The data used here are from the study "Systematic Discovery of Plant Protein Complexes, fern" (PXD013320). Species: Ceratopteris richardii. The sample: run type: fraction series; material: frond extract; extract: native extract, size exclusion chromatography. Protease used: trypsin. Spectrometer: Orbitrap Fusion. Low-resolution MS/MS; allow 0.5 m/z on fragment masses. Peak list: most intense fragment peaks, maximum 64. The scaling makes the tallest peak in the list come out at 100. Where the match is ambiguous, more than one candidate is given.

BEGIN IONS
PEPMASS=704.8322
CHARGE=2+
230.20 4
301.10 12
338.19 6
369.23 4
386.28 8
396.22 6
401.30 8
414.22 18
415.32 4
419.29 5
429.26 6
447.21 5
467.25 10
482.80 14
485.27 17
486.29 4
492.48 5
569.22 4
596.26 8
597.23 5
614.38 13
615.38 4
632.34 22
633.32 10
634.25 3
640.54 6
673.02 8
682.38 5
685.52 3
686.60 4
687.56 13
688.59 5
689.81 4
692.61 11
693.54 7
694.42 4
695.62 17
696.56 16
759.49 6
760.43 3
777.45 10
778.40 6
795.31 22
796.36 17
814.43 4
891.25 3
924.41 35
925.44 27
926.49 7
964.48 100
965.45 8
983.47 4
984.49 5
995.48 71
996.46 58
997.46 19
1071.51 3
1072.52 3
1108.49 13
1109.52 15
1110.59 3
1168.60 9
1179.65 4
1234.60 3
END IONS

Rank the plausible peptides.
1. TGAAIAEYFM(ox)YR (prob. 99%)

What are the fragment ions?
995.48 -> y7; 924.41 -> y6; 795.31 -> y5; 632.34 -> y4; 414.22 -> b5; 485.27 -> y3 or b6; 695.62 -> parent-H2O++; 1108.49 -> y8; 614.38 -> b7 or y4-H2O; 301.10 -> b4; 777.45 -> b8; 633.32 -> y4 13C; 467.25 -> b6-H2O or y3-H2O; 386.28 -> a5; 596.26 -> b7-H2O; 338.19 -> y2; 759.49 -> b8-H2O; 396.22 -> b5-H2O; 230.20 -> b3; 1179.65 -> y9; 415.32 -> b5 13C; 1234.60 -> b11; 1071.51 -> b10; 760.43 -> b8-H2O 13C

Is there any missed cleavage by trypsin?
It has none.

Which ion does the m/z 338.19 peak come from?
It is y2 at m/z 338.19: the last 2 residues (YR), charge 1+.

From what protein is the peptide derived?
ATP synthase subunit alpha, chloroplastic (atpA, A0A097A024), residues 243 to 254; it is shared, with other genes numbering 7.

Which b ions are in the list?
b3, b4, b5, b8, b10 and b11.